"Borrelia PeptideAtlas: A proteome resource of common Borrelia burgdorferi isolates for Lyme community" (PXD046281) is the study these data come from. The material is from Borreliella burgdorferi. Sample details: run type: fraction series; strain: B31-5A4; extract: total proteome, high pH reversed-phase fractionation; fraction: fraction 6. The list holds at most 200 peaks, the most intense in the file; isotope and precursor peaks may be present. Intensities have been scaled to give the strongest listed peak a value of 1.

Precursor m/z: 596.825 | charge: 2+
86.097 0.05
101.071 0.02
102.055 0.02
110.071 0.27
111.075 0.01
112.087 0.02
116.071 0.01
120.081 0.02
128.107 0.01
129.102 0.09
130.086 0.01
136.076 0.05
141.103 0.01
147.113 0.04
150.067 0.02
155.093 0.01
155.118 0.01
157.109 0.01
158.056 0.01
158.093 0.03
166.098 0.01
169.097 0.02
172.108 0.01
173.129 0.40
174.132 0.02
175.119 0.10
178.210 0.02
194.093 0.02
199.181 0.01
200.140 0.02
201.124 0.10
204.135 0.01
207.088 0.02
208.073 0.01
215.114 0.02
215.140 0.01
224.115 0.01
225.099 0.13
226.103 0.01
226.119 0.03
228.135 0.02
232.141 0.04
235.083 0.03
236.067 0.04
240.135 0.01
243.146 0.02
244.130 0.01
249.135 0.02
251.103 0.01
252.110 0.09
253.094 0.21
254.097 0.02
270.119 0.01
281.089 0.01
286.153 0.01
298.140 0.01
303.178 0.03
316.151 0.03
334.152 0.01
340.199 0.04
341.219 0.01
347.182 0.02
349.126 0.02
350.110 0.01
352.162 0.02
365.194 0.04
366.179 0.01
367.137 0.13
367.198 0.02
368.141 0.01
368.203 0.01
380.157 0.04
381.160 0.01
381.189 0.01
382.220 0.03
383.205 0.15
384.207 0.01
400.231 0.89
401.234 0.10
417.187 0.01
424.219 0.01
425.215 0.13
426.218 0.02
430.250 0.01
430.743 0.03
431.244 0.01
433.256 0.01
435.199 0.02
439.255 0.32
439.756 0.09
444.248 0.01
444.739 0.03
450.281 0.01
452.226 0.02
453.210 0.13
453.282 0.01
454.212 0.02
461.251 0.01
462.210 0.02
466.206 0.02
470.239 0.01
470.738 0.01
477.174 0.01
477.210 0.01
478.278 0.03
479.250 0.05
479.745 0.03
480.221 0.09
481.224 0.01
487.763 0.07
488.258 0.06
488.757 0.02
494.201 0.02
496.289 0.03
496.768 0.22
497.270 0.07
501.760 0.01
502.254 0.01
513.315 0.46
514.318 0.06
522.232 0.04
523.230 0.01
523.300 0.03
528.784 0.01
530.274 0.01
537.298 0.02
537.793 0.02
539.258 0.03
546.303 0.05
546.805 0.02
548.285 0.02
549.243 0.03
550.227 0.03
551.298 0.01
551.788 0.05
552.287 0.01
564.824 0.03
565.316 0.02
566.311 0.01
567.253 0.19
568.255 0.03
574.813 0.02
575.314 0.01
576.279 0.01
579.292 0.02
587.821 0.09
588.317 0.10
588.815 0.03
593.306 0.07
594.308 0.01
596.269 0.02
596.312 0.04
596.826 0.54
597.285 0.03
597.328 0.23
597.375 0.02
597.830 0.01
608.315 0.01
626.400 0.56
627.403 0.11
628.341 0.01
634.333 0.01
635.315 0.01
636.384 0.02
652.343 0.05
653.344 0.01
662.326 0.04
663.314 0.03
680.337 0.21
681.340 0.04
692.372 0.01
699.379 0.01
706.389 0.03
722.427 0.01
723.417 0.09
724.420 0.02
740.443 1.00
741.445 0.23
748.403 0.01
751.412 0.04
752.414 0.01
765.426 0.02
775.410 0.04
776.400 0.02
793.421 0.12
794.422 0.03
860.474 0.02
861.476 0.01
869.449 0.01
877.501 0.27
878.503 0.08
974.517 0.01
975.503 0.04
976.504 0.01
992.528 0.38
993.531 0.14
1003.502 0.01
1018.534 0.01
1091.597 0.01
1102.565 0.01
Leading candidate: (ac)-DVKKLNDYR (90%)
Mods: acetylation on the N-terminus
Molecular formula: C52H85N15O17
Calculated monoisotopic mass: 1191.6248 Da
Share of listed intensity explained: 17%
Bond coverage: 4 of 8
Precursor neutral mass: 1191.635 Da
Fragment annotation: immonium L/I = 86.097 | immonium R-NH3 = 112.087 | immonium Y = 136.076 | y1-H2O = 157.109 | y1-NH3 = 158.093 | y1 = 175.119 | b3-H2O = 367.198 | b3-H2O iso1 = 368.203 | y3-H2O = 435.199 | y3 = 453.210 | y3 iso1 = 454.212 | y4-H2O = 549.243 | y4-NH3 = 550.227 | y4 = 567.253 | y4 iso1 = 568.255 | p-H2O(2+) = 587.821 | p-H2O(2+) iso1 = 588.317 | p-H2O(2+) iso2 = 588.815 | p(2+) = 596.826 | p(2+) iso1 = 597.328 | p(2+) iso2 = 597.830 | y5-H2O = 662.326 | y5-NH3 = 663.314 | y5 = 680.337 | y5 iso1 = 681.340 | b6-H2O = 722.427